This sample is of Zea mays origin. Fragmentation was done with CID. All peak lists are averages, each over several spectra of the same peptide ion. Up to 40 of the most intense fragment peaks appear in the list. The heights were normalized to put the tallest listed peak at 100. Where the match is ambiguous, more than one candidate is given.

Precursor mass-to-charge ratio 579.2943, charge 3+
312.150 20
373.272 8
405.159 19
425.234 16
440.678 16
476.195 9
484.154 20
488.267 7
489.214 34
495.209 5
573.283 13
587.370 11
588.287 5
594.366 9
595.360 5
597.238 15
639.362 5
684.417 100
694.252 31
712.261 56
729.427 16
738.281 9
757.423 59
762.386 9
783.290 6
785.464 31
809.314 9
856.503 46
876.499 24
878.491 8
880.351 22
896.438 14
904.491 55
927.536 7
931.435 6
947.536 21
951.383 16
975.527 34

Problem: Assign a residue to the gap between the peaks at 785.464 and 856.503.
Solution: For a gap of 71.039, the match is alanine (A), with residue mass 71.037.

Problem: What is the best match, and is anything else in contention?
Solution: GC(cam)HELDPAATPVDLLK
How sure: almost certain, 99%

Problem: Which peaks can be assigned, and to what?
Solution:
373.272  y3
587.370  y5
684.417  y6
785.464  y7
856.503  y8
927.536  y9
484.154  b4
597.238  b5
712.261  b6
809.314  b7
405.159  b7^2
880.351  b8
440.678  b8^2
951.383  b9
476.195  b9^2
694.252  b6-H2O
573.283  prec-H2O^3
312.150  internal PVD
425.234  internal PVDL
495.209  internal HELD

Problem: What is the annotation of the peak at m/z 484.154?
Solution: Identity of m/z 484.154: b4 - the first 4 residues (GCHE), charge 1+.

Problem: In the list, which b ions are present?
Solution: b4, b5, b6, b7, b8 and b9.

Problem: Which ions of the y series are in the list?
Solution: y3, y5, y6, y7, y8 and y9.

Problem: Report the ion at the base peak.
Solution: The ion at m/z 684.417 is y6, corresponding to the last 6 residues (PVDLLK), charge 1+.